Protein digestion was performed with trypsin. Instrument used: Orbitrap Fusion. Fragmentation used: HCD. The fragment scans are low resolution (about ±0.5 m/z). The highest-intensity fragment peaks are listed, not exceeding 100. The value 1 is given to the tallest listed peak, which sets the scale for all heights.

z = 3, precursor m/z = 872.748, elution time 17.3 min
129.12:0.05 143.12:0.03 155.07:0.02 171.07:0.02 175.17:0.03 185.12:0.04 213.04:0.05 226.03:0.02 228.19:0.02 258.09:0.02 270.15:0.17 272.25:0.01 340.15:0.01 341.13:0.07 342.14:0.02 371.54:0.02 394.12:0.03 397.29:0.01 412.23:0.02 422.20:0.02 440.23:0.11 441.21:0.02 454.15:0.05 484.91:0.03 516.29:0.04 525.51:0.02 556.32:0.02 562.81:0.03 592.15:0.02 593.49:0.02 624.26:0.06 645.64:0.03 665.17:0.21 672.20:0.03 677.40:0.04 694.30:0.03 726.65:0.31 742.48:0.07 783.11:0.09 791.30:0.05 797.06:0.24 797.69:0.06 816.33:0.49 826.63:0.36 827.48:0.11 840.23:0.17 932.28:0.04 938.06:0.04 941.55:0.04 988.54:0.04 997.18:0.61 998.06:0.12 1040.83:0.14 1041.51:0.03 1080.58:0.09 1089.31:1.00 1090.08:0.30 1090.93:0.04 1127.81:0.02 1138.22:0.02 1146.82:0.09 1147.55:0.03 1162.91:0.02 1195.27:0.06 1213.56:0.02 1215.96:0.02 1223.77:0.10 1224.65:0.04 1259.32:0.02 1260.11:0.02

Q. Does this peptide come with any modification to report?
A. The answer is no.

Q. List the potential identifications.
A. VAGPDPSPEDSPNQRTPEPEAAQAR - 99%

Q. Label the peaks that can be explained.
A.
ion	m/z
a2	143.12
b2	171.07
y1	175.17
b5-18	422.20
b5	440.23
b5+i	441.21
y9^2	484.91
y5	516.29
b7	624.26
y18^3	665.17
y12^2	677.40
y20^3	726.65
y7	742.48
y14^2	783.11
y22^3	797.06
y23^3	816.33
y15^2	826.63
b18^2	938.06
y18^2	997.18
y19^2	1040.83
y20^2	1089.31
y21^2	1146.82
y22^2	1195.27
y23^2	1223.77
y24^2	1259.32

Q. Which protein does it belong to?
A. Ankyrin repeat domain-containing protein SOWAHB (Sowahb, Q8BZW2), residues 126 to 150.

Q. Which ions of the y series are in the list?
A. y1, y5, y7, y9, y12, y14, y15, y18, y19, y20, y21, y22, y23 and y24.

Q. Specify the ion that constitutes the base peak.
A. The peak at m/z 1089.31 belongs to y20^2, i.e. the last 20 residues (PSPEDSPNQRTPEPEAAQAR), charge 2+.